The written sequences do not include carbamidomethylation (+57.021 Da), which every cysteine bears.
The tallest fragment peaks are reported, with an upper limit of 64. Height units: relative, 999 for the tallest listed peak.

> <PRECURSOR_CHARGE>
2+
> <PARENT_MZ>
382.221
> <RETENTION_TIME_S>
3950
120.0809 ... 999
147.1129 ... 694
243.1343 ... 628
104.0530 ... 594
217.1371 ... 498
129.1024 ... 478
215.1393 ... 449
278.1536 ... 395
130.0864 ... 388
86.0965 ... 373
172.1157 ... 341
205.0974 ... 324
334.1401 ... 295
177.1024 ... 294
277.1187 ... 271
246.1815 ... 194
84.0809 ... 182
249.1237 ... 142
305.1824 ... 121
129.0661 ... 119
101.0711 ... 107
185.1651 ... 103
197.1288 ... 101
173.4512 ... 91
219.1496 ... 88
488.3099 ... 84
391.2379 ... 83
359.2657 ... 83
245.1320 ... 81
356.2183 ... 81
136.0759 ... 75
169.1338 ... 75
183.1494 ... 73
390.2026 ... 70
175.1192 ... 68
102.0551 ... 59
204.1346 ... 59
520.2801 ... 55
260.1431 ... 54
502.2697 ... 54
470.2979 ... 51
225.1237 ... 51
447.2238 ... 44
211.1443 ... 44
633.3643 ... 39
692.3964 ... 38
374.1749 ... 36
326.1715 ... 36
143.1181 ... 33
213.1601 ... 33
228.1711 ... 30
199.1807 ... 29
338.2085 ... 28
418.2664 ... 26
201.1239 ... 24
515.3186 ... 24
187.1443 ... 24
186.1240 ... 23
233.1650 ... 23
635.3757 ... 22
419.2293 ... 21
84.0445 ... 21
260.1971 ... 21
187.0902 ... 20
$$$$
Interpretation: AGFELVK
Est. probability: 0.99
Lower-ranked matches: none
Elemental formula: C36H58N8O10; Calculated mass: 762.4276 Da; Intensity explained: 43%; Backbone bonds with an ion: 6 of 6; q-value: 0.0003; Source protein: Putative HAD hydrolase, TIGR01457 family (HMPREF0397_0435, D5RB50); Residues: 118-124; Protein's organism: Fusobacterium nucleatum; Neutral mass: 762.427 Da; Stretches of unproven order: none
Identified fragments: 84.0445 E-H2O immonium, 84.0809 K-NH3 immonium, 86.0965 L/I immonium, 101.0711 a2, 102.0551 E immonium, 120.0809 F immonium, 129.0661 b2, 129.1024 y1-H2O, 130.0864 y1-NH3, 147.1129 y1, 228.1711 y2-H2O, 246.1815 y2, 334.1401 GFE internal, 359.2657 y3, 390.2026 FEL internal, 447.2238 GFEL internal, 470.2979 y4-H2O, 488.3099 y4, 635.3757 y5, 692.3964 y6

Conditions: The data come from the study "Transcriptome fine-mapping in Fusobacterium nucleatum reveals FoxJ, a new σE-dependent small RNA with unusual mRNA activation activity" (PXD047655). Taxon: Fusobacterium nucleatum subsp. nucleatum ATCC 23726. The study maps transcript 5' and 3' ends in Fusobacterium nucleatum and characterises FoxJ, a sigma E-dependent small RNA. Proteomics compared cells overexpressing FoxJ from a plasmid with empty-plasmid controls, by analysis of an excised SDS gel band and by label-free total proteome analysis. Conditions of this sample: strain: ATCC 23726; material: cells; genome: NZ_CP028109.1. Cleaved with trypsin. Fragmentation: HCD; instrument: Orbitrap Fusion.